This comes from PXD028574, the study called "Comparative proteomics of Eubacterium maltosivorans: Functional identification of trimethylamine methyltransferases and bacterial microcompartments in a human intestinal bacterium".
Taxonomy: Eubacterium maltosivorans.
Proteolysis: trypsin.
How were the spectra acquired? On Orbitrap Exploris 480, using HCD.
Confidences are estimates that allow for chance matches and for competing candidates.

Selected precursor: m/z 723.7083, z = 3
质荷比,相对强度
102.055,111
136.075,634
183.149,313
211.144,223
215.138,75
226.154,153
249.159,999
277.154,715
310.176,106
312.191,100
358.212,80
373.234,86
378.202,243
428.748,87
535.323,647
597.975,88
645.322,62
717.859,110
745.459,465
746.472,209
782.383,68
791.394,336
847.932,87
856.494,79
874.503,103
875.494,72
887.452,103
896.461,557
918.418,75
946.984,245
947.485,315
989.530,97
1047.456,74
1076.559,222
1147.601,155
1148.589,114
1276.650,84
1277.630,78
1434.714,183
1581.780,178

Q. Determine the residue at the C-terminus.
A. Lysine (K).

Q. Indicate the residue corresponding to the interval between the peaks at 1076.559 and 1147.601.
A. The difference is 71.042, which corresponds to alanine (A), residue mass 71.037.

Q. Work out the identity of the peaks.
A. 249.159 -> a2 | 277.154 -> b2 | 535.323 -> y4 | 136.075 -> immonium Y | 896.461 -> y16²⁺ | 745.459 -> y6 | 791.394 -> y14²⁺ | 947.485 -> y17²⁺ isotope | 183.149 -> internal PI-CO | 946.984 -> y17²⁺ | 378.202 -> b3 | 211.144 -> internal PI | 1076.559 -> y9 | 1434.714 -> y13 | 1581.780 -> y14 | 1147.601 -> y10 | 226.154 -> internal PK | 102.055 -> immonium E | 717.859 -> y13²⁺ | 310.176 -> y2 | 887.452 -> y16-H2O²⁺ | 874.503 -> y7 | 312.191 -> internal LTP | 989.530 -> y8 | 597.975 -> y16³⁺ | 428.748 -> y7-H2O²⁺ | 847.932 -> y15²⁺ | 373.234 -> y6²⁺ | 1276.650 -> y11 | 358.212 -> internal PIF | 856.494 -> y7-H2O | 215.138 -> internal LT | 782.383 -> y14-H2O²⁺ | 645.322 -> internal PIFGTE

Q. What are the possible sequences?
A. YLTPIFGTEASDEPLPKYK [0.99]